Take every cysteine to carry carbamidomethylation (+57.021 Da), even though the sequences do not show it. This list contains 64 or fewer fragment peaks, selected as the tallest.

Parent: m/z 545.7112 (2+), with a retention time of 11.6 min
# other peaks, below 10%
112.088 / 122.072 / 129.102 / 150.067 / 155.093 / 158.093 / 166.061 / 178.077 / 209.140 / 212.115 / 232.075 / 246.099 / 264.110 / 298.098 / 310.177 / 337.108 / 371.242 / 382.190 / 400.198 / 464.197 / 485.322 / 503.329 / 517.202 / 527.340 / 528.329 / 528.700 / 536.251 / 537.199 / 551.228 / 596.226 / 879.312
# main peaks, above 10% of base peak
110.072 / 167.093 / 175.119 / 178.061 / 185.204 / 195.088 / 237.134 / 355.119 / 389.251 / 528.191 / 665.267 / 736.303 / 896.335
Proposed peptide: GHCANSCER [99%]
Formula: C39H63N17O16S2 | Monoisotopic mass: 1089.4080 Da | Precursor mass error: -0.2 ppm | Taxon: Homo sapiens | Observed mass: 1089.408 Da | Residues the ladder does not order: C7-E8
Explained peaks: imm(H) 110.072 | imm(R-NH3) 112.088 | y1-NH3 158.093 | a2 167.093 | y1 175.119 | b2 195.088 | CA internal 232.075 | HC internal 298.098 | b3-H2O 337.108 | b3 355.119 | y3 464.197 | y8^2 517.202 | precursor-NH3^2 537.199 | y4 551.228 | y5 665.267 | y6 736.303 | y7-NH3 879.312 | y7 896.335

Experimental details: The origin of the sample is Homo sapiens. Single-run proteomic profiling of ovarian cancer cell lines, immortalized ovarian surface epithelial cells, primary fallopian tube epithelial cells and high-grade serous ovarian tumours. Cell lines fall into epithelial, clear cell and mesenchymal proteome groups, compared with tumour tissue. Sample details: material: high-grade serous ovarian tumour tissue; clinical group: high-grade serous ovarian cancer. Protein digestion was performed with trypsin. Which fragmentation method? HCD.